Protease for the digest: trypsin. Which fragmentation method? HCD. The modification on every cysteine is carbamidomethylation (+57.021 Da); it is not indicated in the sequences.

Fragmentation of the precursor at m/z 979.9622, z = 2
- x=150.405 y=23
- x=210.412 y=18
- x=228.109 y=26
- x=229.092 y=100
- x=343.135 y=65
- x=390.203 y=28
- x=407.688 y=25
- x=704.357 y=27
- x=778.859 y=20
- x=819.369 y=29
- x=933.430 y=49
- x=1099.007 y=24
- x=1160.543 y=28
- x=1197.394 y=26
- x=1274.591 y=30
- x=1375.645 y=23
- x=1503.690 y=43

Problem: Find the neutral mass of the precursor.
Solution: 1957.910 Da, the result of (m/z minus 1.00728) times 2.

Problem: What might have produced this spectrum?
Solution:
1. NNNIQTNNINDNTVNEK 99%

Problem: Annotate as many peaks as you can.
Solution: 229.092 is b2, 343.135 is b3, 390.203 is y3, 704.357 is y6, 819.369 is y7, 933.430 is y8, 1160.543 is y10, 1274.591 is y11, 1375.645 is y12, 1503.690 is y13

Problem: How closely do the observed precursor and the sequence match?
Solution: The calculated m/z is 979.9618, so the error is +0.5 ppm.